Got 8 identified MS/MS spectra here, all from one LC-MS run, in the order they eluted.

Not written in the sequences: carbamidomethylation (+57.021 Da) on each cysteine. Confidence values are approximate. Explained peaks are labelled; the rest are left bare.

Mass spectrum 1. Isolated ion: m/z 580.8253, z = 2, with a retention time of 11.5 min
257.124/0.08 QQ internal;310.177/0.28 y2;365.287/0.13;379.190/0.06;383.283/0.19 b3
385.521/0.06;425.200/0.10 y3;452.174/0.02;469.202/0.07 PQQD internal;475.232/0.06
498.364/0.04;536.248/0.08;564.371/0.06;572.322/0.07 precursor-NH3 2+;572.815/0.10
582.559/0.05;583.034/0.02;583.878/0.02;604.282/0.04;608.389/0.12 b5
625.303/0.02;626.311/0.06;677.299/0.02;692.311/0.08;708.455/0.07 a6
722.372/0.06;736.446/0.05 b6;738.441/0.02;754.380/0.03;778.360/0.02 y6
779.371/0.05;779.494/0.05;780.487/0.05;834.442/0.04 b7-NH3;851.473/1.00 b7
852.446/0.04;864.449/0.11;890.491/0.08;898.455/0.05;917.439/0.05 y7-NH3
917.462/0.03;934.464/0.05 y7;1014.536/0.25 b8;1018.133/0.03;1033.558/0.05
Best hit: IIRPQQDYK (confidence 0.99)
Monoisotopic mass: 1159.6350 Da; Explained intensity: 61%; Measured neutral mass: 1159.636 Da

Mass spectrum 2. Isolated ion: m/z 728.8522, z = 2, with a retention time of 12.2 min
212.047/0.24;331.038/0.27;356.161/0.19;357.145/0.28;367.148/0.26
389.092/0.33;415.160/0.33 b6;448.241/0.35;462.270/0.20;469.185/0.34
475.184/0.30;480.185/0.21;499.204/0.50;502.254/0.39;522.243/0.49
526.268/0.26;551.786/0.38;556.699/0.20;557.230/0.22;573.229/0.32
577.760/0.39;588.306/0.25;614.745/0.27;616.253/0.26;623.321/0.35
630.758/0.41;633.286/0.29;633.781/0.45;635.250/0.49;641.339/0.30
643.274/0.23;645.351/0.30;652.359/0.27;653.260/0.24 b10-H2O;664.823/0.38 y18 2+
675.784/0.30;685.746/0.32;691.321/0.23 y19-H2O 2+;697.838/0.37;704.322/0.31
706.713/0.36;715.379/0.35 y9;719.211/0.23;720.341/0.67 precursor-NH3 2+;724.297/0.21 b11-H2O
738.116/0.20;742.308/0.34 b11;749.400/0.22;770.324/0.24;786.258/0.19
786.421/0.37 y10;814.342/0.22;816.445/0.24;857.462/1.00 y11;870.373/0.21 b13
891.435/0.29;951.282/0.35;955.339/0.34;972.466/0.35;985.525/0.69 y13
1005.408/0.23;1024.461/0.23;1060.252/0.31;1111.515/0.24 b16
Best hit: GAGDGGGGAAAAGGAIGGGR (confidence 0.90)
Monoisotopic mass: 1455.6815 Da; Explained intensity: 26%; Measured neutral mass: 1455.690 Da

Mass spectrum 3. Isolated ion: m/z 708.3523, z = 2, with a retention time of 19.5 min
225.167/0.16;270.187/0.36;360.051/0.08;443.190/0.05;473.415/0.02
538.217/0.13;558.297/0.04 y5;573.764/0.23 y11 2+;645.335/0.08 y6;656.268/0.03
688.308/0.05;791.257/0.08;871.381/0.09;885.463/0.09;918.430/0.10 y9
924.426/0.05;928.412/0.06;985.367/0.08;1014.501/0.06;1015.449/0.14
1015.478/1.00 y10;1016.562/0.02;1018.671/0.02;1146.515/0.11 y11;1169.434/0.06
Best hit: AVVMPDSASSAQPR (confidence 0.90)
Monoisotopic mass: 1414.6875 Da; Explained intensity: 49%; Measured neutral mass: 1414.690 Da

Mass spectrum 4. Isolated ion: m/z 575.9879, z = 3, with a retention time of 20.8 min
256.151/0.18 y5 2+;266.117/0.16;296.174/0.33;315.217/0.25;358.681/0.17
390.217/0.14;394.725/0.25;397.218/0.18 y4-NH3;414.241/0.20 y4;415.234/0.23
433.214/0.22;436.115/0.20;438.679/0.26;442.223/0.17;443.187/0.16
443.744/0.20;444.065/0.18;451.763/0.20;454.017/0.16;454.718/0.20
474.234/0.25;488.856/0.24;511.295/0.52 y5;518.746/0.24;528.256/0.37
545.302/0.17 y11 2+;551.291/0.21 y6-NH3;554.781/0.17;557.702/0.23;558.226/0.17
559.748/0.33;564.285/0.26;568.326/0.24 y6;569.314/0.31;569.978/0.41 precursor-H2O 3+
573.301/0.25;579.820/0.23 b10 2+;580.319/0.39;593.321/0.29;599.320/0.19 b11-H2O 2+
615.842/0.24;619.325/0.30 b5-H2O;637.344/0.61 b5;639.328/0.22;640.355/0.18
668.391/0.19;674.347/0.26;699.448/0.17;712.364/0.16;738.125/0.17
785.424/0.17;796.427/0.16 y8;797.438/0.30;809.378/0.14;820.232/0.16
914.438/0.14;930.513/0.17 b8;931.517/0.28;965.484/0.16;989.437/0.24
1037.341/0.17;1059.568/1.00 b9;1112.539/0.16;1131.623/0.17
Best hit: LREHTPPVEVGPAAPR (confidence 0.90)
Monoisotopic mass: 1724.9322 Da; Explained intensity: 31%; Measured neutral mass: 1724.942 Da

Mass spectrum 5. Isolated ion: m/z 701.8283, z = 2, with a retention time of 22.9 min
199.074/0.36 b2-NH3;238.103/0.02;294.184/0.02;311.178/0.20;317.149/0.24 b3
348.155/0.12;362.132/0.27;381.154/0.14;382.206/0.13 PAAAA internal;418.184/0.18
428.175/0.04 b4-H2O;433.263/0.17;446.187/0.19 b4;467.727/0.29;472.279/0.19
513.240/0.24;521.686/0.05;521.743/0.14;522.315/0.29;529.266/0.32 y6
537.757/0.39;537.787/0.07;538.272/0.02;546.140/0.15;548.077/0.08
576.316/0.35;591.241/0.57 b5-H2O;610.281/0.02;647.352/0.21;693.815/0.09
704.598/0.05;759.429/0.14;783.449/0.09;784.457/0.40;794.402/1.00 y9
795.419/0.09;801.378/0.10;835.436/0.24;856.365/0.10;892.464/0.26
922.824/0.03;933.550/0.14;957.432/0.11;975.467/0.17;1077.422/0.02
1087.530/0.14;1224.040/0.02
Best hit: TNTEYPPAPAAAAE (confidence 0.90)
Monoisotopic mass: 1401.6412 Da; Explained intensity: 33%; Measured neutral mass: 1401.642 Da

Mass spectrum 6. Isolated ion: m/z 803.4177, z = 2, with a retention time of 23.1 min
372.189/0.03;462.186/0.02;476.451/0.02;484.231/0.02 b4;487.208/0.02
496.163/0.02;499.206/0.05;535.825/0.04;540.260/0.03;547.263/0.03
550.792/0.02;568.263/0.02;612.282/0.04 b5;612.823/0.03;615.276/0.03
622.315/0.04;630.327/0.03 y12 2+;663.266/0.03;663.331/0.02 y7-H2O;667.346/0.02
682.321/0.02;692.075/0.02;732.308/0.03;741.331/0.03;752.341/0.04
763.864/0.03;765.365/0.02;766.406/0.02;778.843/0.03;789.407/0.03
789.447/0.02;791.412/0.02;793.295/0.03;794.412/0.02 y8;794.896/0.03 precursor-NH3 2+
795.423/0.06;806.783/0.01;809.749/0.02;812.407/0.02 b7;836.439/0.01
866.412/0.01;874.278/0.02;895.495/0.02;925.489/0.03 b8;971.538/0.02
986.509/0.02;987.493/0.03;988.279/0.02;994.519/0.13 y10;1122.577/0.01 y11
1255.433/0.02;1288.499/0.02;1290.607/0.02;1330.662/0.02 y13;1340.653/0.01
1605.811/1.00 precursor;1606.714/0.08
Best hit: FQAHQTVLATGGYGR (confidence 0.90)
Monoisotopic mass: 1604.8059 Da; Explained intensity: 54%; Measured neutral mass: 1604.821 Da

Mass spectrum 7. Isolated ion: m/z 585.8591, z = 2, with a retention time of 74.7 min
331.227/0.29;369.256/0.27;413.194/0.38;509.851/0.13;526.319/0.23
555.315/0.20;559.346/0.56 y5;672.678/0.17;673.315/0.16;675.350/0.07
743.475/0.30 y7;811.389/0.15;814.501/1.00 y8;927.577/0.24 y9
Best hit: ATALAALVEALK (confidence 0.90)
Monoisotopic mass: 1169.7020 Da; Explained intensity: 51%; Measured neutral mass: 1169.704 Da

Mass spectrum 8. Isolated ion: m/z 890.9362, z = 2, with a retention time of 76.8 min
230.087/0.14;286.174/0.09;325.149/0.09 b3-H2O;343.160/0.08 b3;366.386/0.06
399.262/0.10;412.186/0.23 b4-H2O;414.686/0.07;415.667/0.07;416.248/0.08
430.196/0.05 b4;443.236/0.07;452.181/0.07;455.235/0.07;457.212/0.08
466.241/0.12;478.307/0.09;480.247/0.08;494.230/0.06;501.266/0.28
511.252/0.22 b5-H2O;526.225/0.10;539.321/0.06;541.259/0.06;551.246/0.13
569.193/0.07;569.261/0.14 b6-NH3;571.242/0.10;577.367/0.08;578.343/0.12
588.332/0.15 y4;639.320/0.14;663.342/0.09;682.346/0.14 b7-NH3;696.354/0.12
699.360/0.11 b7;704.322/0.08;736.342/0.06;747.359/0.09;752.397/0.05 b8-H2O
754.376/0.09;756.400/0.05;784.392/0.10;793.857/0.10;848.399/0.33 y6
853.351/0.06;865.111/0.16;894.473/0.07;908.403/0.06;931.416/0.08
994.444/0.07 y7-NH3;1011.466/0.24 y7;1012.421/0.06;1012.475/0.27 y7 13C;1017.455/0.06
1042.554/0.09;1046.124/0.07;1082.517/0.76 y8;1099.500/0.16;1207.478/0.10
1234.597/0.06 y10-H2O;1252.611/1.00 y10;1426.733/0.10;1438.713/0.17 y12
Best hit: DNLSVGLAYMENWLR (confidence 0.99)
Monoisotopic mass: 1779.8614 Da; Explained intensity: 49%; Measured neutral mass: 1779.858 Da

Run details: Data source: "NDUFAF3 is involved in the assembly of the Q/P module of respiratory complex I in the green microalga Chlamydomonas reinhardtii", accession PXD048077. The origin of the sample is Chlamydomonas reinhardtii. The study asks how mitochondrial complex I, including the ferredoxin bridge and carbonic anhydrase domain, is assembled in Chlamydomonas reinhardtii, focusing on the assembly factor NDUFAF3. Mitochondria from a strain with C-terminally 3xFLAG-tagged NDUFAF3 were used for anti-FLAG immunoprecipitations, compared with wild-type mitochondria. Protein G immunoprecipitations with or without TYKY antibodies were also run, and interacting proteins were identified by mass spectrometry. Conditions of this sample: material: purified mitochondria; extract: immunoprecipitation eluate. Digested with trypsin. Instrument | Q Exactive.